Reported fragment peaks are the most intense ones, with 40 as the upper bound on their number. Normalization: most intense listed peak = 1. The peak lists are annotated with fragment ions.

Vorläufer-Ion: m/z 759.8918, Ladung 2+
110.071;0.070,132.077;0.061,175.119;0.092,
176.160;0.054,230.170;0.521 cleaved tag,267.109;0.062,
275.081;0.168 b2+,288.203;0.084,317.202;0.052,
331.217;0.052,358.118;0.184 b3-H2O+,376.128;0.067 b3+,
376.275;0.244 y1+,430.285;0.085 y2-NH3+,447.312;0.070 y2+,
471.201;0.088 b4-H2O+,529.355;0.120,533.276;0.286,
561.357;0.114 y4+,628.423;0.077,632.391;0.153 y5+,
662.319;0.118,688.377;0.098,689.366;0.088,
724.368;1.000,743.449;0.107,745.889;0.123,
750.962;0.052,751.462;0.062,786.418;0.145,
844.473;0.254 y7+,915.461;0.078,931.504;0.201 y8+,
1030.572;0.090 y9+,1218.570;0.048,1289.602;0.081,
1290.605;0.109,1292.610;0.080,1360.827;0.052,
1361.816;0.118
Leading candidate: NC[+57.0215]TIVSPDAGGAK[+229.1629], confident
Mods: carbamidomethylation on C2 and a TMT 6/10/11-plex tag on K13
Error: -1.3 ppm
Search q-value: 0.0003
Precursor neutral mass: 1517.769 Da

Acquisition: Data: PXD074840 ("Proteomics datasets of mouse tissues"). Taxonomy: Mus musculus. The sample: strain: C57BL/6N; sex: male and female mixed in TMT set. For digestion, trypsin was used. Fragmentation by HCD; spectra measured on Orbitrap Exploris 240.